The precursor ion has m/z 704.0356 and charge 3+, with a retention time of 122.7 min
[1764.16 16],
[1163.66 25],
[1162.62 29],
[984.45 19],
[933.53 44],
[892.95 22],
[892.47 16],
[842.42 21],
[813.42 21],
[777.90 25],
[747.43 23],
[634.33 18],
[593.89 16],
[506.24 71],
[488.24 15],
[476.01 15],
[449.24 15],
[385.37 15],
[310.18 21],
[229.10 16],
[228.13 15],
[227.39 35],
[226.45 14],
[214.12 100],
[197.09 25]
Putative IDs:
#1 VNLTGAFNMTQSVLKPMMK | 90%
Chemical formula: C92H156N24O26S3; Calculated mass: 2109.0785 Da; Precursor mass error: +3.1 ppm; Protein: 3-oxoacyl-[acyl-carrier-protein] reductase (fabG, A0A0H2ZMC0); Protein positions: 111-129
Matched peaks: 506.24 is y4; 634.33 is y5; 747.43 is y6; 933.53 is y8; 1162.62 is y10; 777.90 is y13(2+); 813.42 is y14(2+); 214.12 is b2; 488.24 is y4-H2O; 197.09 is b2-NH3; 310.18 is b3-NH3; 228.13 is internal NL; 229.10 is internal PM

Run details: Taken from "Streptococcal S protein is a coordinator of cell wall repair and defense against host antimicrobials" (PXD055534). Sample organism: Streptococcus pneumoniae D39. Sample conditions: strain: D39; material: cell lysate; medium: C+Y medium; time: exponential phase (OD600 0.2); extract: GFP-Trap pull-down. Proteins were subjected to digestion with trypsin. Instrument | Orbitrap Exploris 480.